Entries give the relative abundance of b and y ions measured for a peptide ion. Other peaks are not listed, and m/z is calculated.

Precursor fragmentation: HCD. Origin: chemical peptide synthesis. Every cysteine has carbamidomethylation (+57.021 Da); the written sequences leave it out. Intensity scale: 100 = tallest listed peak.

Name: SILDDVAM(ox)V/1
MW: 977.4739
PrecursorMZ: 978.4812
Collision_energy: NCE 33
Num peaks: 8
201.123 100 b2
265.122 60 y2
314.207 36 b3
336.159 25 y3
429.234 21 b4
544.261 40 b5
643.330 15 b6
714.367 23 b7

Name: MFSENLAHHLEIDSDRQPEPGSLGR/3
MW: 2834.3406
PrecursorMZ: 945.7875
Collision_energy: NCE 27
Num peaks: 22
175.119 9 y1
279.116 12 b2
548.797 34 y10++
586.331 28 y6
649.826 74 y12++
707.339 9 y13++
722.318 14 b6
763.882 16 y14++
812.426 16 y8
828.403 28 y15++
870.388 16 b15++
884.945 52 y16++
930.414 21 b8
953.474 93 y17++
1022.004 100 y18++
1057.522 76 y19++
1114.064 28 y20++
1125.516 22 b19++
1171.086 14 y21++
1180.557 10 b10
1279.123 21 y23++
1537.710 14 b13

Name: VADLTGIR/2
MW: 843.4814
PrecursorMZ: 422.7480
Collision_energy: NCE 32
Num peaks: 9
171.113 29 b2
175.119 14 y1
286.140 20 b3
288.203 2 y2
345.224 14 y3
446.272 34 y4
559.356 45 y5
674.383 100 y6
745.420 65 y7

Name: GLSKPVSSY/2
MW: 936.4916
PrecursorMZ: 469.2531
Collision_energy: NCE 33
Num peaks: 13
171.113 24 b2
182.081 100 y1
258.145 5 b3
269.113 38 y2
356.145 8 y3
386.240 3 b4
483.293 2 b5
552.266 45 y5
582.361 7 b6
669.393 6 b7
680.361 7 y6
756.425 7 b8
767.393 30 y7

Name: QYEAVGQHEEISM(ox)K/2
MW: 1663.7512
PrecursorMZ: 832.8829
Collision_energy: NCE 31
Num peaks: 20
147.113 26 y1
292.129 49 b2
294.148 28 y2
381.180 70 y3
421.172 40 b3
492.209 35 b4
494.264 21 y4
537.748 12 y9++
587.282 9 y10++
622.801 21 y11++
623.307 30 y5
687.322 23 y12++
752.349 19 y6
768.854 19 y13++
889.408 53 y7
1074.488 100 y9
1171.501 12 b10
1173.557 28 y10
1244.594 28 y11
1373.637 21 y12

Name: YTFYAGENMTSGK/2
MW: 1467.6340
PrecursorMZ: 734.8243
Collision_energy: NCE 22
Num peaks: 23
147.113 2 y1
204.134 7 y2
265.118 45 b2
291.166 13 y3
392.214 11 y4
412.187 25 b3
523.254 4 y5
529.235 6 y10++
575.250 16 b4
602.769 63 y11++
637.297 12 y6
646.287 18 b5
653.293 9 y12++
703.309 2 b6
766.340 10 y7
823.361 100 y8
832.351 3 b7
894.399 99 y9
1057.462 64 y10
1077.435 3 b9
1178.482 2 b10
1204.530 54 y11
1305.578 6 y12